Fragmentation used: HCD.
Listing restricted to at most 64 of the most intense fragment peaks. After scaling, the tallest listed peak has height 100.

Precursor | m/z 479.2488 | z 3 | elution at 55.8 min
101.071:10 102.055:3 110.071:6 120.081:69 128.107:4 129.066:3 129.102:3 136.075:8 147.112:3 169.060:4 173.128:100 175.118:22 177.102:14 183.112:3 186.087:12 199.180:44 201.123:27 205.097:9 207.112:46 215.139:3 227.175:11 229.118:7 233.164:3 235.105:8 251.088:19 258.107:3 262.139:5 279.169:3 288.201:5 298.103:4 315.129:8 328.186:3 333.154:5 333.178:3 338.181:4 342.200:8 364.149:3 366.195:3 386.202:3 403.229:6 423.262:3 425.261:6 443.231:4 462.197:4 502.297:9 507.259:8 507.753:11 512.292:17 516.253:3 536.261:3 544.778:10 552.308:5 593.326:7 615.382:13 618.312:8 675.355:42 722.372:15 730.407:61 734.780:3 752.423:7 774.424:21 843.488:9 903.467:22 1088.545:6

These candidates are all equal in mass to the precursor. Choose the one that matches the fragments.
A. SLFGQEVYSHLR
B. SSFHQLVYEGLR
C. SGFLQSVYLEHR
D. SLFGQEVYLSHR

A (SLFGQEVYSHLR). Per candidate, the matched b and y ions number 12 for A, 2 for B, 2 for C and 10 for D.

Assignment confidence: near certain, 99%
Peak labels:
mz,ion
173.128,a2
120.081,F immonium
675.355,y5
201.123,b2
903.467,y7
175.118,y1
774.424,y6
512.292,y4
177.102,internal-FG-CO
186.087,internal-GQ
507.753,y8-NH3 2+
101.071,Q immonium
544.778,y9 2+
205.097,internal-FG
315.129,internal-GQE
618.312,y10 2+
507.259,y8-H2O 2+
136.075,Y immonium
229.118,internal-EV
425.261,y3
110.071,H immonium
1088.545,y9
288.201,y2
333.154,internal-FGQ
338.181,y5 2+
462.197,internal-FGQE
443.231,y7-H2O 2+
536.261,y9-NH3 2+
258.107,internal-QE
183.112,b2-H2O
102.055,E immonium